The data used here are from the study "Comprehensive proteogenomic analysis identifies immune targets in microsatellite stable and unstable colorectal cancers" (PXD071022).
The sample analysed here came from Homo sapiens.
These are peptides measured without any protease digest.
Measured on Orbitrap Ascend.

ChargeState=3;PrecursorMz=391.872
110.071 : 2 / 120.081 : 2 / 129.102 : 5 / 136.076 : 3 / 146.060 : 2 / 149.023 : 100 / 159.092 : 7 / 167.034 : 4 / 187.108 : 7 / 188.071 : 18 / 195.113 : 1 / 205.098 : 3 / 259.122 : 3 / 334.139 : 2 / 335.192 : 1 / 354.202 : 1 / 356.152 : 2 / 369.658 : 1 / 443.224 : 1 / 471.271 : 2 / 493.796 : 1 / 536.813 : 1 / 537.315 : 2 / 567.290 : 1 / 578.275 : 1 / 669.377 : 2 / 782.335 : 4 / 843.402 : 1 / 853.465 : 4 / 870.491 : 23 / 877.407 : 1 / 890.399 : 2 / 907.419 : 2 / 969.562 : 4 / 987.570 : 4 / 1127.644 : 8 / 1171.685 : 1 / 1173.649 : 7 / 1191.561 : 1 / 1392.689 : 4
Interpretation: KAQQQKQEW
ID confidence: high, 90%
Not ruled out: nothing close
Mods: none
Elemental formula: C51H80N16O16
Calculated monoisotopic mass: 1172.5938 Da
Share of listed intensity explained: 6%
Backbone bonds with an ion: 2 of 8
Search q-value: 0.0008
Peak labels: 205.10 is y1; 334.14 is y2; 567.29 is b5-NH3; 159.09 is Imm-W